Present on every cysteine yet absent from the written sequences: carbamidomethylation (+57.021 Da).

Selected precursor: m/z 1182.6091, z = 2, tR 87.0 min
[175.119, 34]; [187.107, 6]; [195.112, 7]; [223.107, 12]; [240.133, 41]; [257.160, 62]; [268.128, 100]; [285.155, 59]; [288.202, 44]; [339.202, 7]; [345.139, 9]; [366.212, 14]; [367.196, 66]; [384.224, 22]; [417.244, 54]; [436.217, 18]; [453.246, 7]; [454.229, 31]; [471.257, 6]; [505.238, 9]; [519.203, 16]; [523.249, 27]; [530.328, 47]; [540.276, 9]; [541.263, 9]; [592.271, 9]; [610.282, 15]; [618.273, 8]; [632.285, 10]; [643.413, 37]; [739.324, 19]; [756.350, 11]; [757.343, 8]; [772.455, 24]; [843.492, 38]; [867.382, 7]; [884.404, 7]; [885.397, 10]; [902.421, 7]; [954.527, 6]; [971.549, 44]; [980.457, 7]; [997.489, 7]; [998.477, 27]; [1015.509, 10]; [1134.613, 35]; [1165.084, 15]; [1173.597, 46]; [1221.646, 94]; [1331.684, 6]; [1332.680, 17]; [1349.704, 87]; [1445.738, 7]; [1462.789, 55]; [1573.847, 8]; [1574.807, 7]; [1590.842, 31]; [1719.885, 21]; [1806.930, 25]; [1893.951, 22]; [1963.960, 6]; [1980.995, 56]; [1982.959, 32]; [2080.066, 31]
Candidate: not identified

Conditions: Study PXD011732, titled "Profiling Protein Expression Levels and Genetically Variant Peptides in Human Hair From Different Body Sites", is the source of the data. The sample analysed here came from Homo sapiens. The proteins had been digested by trypsin. MS instrument: Q Exactive | fragmentation: HCD.